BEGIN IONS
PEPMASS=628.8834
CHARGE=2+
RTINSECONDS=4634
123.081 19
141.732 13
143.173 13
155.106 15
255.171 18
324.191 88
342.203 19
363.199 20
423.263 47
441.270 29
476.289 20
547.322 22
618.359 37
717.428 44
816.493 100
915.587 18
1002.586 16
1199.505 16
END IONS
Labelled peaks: y3 +TSR 363.199 | y4 +L 476.289 | y5 +A 547.322 | y6 +A 618.359 | y7 +V 717.428 | y8 +V 816.493 | y10 +SV 1002.586 | b2 +(+27.99)-LL 255.171 | b3 +S 342.203 | b4 +V 441.270 | b3-H2O 324.191 | b4-H2O 423.263
Likeliest peptide: (+27.99)-LLSVVVAALTSR [0.90]
Chemical formula: C56H101N15O17
Explained intensity: 83%
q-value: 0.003
From protein: Hemoglobin, beta adult 2 (hbba2, Q6ZM12)
Position in protein: 134-145
Observed mass: 1255.752 Da
Residues whose order the peaks leave open: L1-L2, T10-R12

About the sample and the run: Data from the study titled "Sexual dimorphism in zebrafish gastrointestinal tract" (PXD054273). Taxon: Danio rerio. The sample: material: gastrointestinal tract. The digest was prepared with trypsin. Run on Q Exactive HF, fragmented with HCD.